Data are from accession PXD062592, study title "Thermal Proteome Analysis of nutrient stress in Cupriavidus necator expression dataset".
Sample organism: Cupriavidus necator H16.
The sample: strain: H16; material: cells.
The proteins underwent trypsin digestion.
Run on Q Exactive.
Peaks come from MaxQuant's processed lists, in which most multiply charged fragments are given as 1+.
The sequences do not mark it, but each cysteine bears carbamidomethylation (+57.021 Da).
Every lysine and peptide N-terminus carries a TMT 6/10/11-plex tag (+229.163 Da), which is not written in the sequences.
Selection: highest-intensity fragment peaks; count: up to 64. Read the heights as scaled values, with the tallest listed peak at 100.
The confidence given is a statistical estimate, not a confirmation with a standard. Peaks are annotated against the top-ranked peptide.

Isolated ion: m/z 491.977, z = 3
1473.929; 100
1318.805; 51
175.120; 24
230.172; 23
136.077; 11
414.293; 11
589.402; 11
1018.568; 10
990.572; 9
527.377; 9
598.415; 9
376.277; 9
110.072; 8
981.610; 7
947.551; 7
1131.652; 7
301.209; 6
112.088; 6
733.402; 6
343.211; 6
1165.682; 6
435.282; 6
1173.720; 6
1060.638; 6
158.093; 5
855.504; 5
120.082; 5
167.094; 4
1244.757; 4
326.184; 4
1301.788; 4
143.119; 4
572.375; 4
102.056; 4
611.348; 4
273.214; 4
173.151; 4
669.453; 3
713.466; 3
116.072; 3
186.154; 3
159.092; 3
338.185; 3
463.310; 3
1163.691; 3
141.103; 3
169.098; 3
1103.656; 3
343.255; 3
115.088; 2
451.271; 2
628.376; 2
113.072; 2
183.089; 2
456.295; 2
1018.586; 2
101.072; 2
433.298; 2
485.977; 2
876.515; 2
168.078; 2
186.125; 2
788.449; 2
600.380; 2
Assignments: 1473.929 -> precursor, 175.120 -> y1, 230.172 -> cleaved tag, 414.293 -> b2, 589.402 -> y3, 527.377 -> b3, 598.415 -> b4, 947.551 -> y7, 301.209 -> b1, 112.088 -> imm R-NH3, 1173.720 -> y9, 1060.638 -> y8, 158.093 -> y1-NH3, 572.375 -> y3-NH3, 102.056 -> imm E, 273.214 -> a1, 669.453 -> b5, 485.977 -> precursor-H2O+++, 876.515 -> y6, 788.449 -> y5-NH3
Top hit: ALIAASEGKR (confidence 0.99)
Mods: only the fixed ones; Elemental formula: C59[13C]8H118N16[15N]2O18; Backbone bonds with an ion: 7 of 9; Source protein: Membrane protease subunits, stomatin/prohibitin homologs (H16_A2036, Q0KA35); Residues: 189-198; Protein's organism: Cupriavidus necator; Observed mass: 1472.909 Da; Residues the ladder does not order: S6-E7, G8-K9